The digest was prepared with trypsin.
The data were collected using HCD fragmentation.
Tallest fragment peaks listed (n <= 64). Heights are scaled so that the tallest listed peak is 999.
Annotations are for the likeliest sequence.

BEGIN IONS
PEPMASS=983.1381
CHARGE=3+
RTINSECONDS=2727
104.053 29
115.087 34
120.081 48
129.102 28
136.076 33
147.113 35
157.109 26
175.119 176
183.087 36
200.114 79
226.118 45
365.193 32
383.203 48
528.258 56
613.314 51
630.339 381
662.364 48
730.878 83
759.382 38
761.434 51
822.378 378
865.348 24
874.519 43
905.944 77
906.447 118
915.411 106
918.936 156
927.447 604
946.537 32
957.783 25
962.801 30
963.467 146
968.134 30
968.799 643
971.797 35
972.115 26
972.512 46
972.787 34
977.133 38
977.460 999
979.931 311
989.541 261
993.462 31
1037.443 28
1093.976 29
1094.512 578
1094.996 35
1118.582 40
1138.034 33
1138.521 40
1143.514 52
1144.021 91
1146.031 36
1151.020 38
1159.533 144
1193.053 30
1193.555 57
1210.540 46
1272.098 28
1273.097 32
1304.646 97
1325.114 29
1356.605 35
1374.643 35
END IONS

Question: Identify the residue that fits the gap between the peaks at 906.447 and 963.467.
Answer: It works out to 57.020, which fits glycine (G) (residue mass 57.021).

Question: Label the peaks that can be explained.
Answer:
* 175.119 = y1 +R
* 630.339 = y5
* 759.382 = y6 +E
* 906.447 = y7 +F
* 963.467 = y8 +G
* 1094.512 = y9 +M
* 1356.605 = y11 +FD
* 822.378 = y13²⁺ +RM
* 915.411 = y15²⁺ +AD
* 979.931 = y16²⁺ +E
* 1037.443 = y17²⁺ +D
* 1143.514 = y19²⁺ +VL
* 1193.053 = y20²⁺ +V
* 1325.114 = y22²⁺ +TY
* 1374.643 = y23²⁺ +V
* 200.114 = b1 +(+43.01)-R
* 662.364 = b5
* 761.434 = b6 +V
* 874.519 = b7 +L
* 989.541 = b8 +D
* 1118.582 = b9 +E
* 1304.646 = b11 +AD
* 730.878 = b12²⁺ +R
* 927.447 = b15²⁺ +MFD
* 1159.533 = b19²⁺
* 1272.098 = b21²⁺ +PQ
* 157.109 = y1-H2O
* 613.314 = y5-NH3
* 383.203 = b3-NH3
* 972.512 = b8-NH3
* 918.936 = b15-NH3²⁺
* 1151.020 = b19-NH3²⁺
* 977.133 = p-H2O³⁺
* 977.460 = p-NH3³⁺
* 226.118 = PQ internal
* 104.053 = imm(M)
* 120.081 = imm(F)
* 136.076 = imm(Y)
* 1144.021 = y19²⁺ M+1
* 1193.555 = y20²⁺ M+1

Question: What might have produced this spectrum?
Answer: (+43.01)-RVTYVVLDEADRMFDMGFEPQVMR, probability 99%